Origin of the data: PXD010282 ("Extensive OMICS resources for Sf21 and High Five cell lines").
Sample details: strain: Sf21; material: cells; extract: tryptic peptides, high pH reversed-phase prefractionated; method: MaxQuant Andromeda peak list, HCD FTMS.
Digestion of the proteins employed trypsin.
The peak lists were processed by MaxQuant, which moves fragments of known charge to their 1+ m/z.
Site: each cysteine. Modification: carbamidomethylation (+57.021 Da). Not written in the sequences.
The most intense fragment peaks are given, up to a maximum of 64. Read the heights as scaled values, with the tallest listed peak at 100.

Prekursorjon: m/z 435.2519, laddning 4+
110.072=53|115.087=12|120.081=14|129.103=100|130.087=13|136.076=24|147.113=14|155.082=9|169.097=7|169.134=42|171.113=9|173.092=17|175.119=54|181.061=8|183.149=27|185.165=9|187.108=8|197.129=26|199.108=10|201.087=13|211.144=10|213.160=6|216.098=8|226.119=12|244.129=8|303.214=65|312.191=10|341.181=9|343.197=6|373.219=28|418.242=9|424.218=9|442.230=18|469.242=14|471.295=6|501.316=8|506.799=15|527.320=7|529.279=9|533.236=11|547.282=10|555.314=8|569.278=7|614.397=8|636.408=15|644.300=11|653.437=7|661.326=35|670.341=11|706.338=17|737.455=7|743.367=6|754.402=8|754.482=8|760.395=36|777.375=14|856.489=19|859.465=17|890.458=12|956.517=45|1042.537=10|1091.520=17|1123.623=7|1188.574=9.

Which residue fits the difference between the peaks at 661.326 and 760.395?
The interval measures 99.069 and matches valine (V), residue mass 99.068.

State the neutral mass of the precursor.
1736.978 Da, where the mass equals 4 times (m/z − 1.00728).

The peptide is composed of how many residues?
Peptide length = 15 residues.

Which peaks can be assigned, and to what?
- 175.119: y1
- 303.214: y2
- 418.242: y3
- 547.282: y4
- 661.326: y5
- 760.395: y6
- 859.465: y7
- 956.517: y8
- 343.197: b3
- 471.295: b4
- 644.300: y5-NH3
- 743.367: y6-NH3
- 211.144: b2-NH3
- 312.191: PIT internal
- 341.181: DKP internal
- 442.230: VVNE internal

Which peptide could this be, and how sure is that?
KVDKPITPVVNEDKR (0.99)

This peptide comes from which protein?
SFRICE_009823 (SFRICE_009823, A0A2H1W5J5, Spodoptera frugiperda), residues 15 to 29; the same sequence is also encoded elsewhere (other genes: 1).

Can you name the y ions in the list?
y1, y2, y3, y4, y5, y6, y7 and y8.

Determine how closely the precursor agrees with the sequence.
The computed m/z is 435.2519; the error is therefore 0.0 ppm.